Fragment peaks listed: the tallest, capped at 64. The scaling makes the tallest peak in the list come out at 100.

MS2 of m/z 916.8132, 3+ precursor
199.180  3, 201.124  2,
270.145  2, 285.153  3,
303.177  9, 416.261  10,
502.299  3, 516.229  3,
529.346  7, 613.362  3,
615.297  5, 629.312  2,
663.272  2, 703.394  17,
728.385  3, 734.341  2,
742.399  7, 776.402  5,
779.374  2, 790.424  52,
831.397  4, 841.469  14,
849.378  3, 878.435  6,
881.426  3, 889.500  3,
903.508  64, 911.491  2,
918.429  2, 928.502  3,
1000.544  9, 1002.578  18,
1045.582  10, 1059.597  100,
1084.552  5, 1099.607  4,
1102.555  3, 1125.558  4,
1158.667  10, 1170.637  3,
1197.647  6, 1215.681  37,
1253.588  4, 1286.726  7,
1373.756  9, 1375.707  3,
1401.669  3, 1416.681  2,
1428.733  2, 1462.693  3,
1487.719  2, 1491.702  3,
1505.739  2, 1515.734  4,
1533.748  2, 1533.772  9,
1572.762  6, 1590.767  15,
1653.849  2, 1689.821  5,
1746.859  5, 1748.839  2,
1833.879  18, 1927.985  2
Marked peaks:
303.177 → y(2) +QR
416.261 → y(3) +I
529.346 → y(4) +I
703.394 → y(5) +C[Propionamide]
790.424 → y(6) +S
903.508 → y(7) +I
1002.578 → y(8) +V
1059.597 → y(9) +G
1158.667 → y(10) +V
1215.681 → y(11) +G
1286.726 → y(12) +A
1373.756 → y(13) +S
613.362 → b(5)
742.399 → b(6) +E
841.469 → b(7) +V
928.502 → b(8) +S
1102.555 → b(10) +SS
1533.748 → b(14)
1590.767 → b(15) +G
1746.859 → b(17) +VG
1084.552 → b(10)-H2O
1197.647 → b(11)-H2O
1515.734 → b(14)-H2O
1572.762 → b(15)-H2O
199.180 → a(2)
201.124 → internal SL
285.153 → internal AGVG
516.229 → internal KEEE
Best candidate: ILKEEEVSSSLC[Carbamidomethyl]SAGVGVISC[Propionamide]IIQR
Probability correct: 90%
Mods: carbamidomethylation on C12 and propionamide on C21
Chemical formula: C116H202N32O40S2
Explained intensity: 75%
Backbone bonds with an ion: 17 of 24
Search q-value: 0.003
Order taken from the database: I1-E5, L11-C12, Q24-R25

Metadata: Source organism: Arabidopsis thaliana. The sample: strain: Col-0; material: root; treatment: biotin 150 µM, 1 h; extract: streptavidin pull-down of biotinylated proteins. Cleaved with trypsin. Instrument for these spectra: Q Exactive HF. Charge deconvolution was applied to those fragments whose charge was readable.